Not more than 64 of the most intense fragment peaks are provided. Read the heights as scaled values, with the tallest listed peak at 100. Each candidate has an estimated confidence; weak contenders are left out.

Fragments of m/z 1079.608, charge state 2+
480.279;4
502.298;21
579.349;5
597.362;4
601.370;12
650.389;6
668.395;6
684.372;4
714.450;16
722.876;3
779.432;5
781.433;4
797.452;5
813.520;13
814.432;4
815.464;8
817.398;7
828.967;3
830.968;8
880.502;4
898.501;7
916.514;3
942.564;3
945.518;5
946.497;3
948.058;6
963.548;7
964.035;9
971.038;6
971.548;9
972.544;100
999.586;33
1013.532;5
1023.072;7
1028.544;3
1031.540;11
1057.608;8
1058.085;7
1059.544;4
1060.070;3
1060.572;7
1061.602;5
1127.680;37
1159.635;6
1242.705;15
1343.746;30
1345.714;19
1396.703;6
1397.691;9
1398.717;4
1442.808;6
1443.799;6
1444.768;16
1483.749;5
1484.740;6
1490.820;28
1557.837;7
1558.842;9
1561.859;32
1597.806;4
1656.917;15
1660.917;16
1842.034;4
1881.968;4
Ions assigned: 502.298 (y5), 601.370 (y6 +V), 714.450 (y7 +L), 813.520 (y8 +V), 942.564 (y9 +E), 999.586 (y10 +G), 1127.680 (y11 +K), 1242.705 (y12 +D), 1343.746 (y13 +T), 1490.820 (y14 +F), 1561.859 (y15 +A), 781.433 (y15++), 1660.917 (y16 +V), 830.968 (y16++), 880.502 (y17++ +V), 972.544 (y19++ +PS), 1023.072 (y20++ +T), 597.362 (b6), 668.395 (b7 +A), 815.464 (b8 +F), 916.514 (b9 +T), 1031.540 (b10 +D), 1159.635 (b11 +K), 1345.714 (b13 +GE), 1444.768 (b14 +V), 1557.837 (b15 +L), 779.432 (b15++), 1656.917 (b16 +V), 828.967 (b16++), 971.038 (b19++ +GQV), 963.548 (y19-H2O++), 964.035 (y19-NH3++), 480.279 (b5-H2O), 579.349 (b6-H2O), 650.389 (b7-H2O), 797.452 (b8-H2O), 898.501 (b9-H2O), 1013.532 (b10-H2O), 1558.842 (b15 iso1)
Best hit: ITPSVVAFTDKGEVLVGQVAK [almost certain, 99%]
Matched intensity: 81%
Backbone bonds with an ion: 16 of 20
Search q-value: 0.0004
Measured neutral mass: 2157.201 Da
Residues whose order the peaks leave open: P3-S4, G17-V19, A20-K21

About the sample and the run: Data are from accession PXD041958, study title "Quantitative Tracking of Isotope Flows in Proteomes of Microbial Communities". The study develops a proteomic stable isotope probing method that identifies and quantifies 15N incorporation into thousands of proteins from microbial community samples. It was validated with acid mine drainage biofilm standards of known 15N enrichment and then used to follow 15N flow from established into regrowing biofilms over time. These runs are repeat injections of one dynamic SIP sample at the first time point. Proteolysis: trypsin. Instrument = LTQ Orbitrap Velos; fragmentation = CID.